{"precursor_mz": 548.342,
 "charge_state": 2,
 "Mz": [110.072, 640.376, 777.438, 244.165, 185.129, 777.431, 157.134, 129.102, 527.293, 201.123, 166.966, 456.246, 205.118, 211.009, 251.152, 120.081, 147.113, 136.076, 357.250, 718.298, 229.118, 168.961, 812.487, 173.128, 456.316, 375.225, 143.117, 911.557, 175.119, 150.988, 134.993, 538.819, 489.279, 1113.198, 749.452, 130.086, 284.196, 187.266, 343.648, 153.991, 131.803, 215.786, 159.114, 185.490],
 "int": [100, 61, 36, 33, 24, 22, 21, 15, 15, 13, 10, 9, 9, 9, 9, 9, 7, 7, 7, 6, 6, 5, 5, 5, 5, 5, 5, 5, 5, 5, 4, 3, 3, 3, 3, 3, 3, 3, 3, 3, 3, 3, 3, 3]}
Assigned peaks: y1 +K = 147.113; y2 +P = 244.165; y3 +I = 357.250; y4 +V = 456.316; y7 +EQV = 812.487; y8 +V = 911.557; b2 +LA = 185.129; b3 +V = 284.196; y1-H2O = 129.102; y1-NH3 = 130.086; a2 = 157.134; internal-VEQV = 456.246
ID: LAVEQVVIPK [99%]
Modifications: none
Formula: C51H90N12O14
From protein: AAA+ ATPase domain-containing protein (LOC100833866, A0A2K2DQF5)
Measured neutral mass: 1094.669 Da
Order not fixed by the main ion series: L1-A2, E4-V6

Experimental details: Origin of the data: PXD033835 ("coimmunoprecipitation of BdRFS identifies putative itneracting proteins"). The sample derives from Brachypodium distachyon. Sample conditions: material: leaf; health: healthy; extract: co-immunoprecipitation eluate, in-gel trypsin digest. Digestion: trypsin. Measurements were performed with Q Exactive HF as the instrument. Fragment peaks have been charge-reduced to 1+ wherever their charge could be determined.